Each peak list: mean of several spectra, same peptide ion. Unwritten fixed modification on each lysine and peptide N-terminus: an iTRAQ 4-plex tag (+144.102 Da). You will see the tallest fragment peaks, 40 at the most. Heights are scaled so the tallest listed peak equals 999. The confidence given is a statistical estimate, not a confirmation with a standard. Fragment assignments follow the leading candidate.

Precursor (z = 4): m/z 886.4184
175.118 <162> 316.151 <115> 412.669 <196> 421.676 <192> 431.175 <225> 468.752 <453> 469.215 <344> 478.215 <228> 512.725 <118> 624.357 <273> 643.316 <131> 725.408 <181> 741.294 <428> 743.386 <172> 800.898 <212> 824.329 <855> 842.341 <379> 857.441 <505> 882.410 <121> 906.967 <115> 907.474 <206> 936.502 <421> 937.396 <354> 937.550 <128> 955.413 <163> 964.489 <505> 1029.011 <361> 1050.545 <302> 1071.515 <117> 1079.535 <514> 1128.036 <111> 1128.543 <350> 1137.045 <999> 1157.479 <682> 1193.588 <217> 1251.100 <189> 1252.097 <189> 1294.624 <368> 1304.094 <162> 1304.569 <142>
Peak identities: {"1137.045": "y21²⁺", "824.329": "b6-H2O", "1157.479": "b9", "1079.535": "y20²⁺", "857.441": "y16²⁺", "964.489": "y18²⁺", "468.752": "y9²⁺", "741.294": "b5", "936.502": "y9", "842.341": "b6", "1294.624": "y24²⁺", "1029.011": "y19²⁺", "1128.543": "y21-NH3²⁺", "1050.545": "y10", "624.357": "y6", "431.175": "SDID internal", "1193.588": "y22²⁺", "800.898": "y15²⁺", "907.474": "y17²⁺ iso1", "1251.100": "y23²⁺", "725.408": "y7", "743.386": "y14²⁺", "955.413": "b7", "175.118": "y1", "1304.094": "b22²⁺", "906.967": "y17²⁺", "316.151": "SDI internal", "1128.036": "y21-H2O²⁺"}
Peptide call: S(ph)NSDITISDIDTEDVLDQHAVNPNTGAALHR
Match confidence: uncertain
Lower-ranked matches: SNS(ph)DITISDIDTEDVLDQHAVNPNTGAALHR [outside chance]
From protein: Signal-induced proliferation-associated 1-like protein 2 (Sipa1l2, Q80TE4)
Protein's organism: Mus musculus

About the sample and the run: Taxon: Mus musculus. The method of fragmentation was HCD.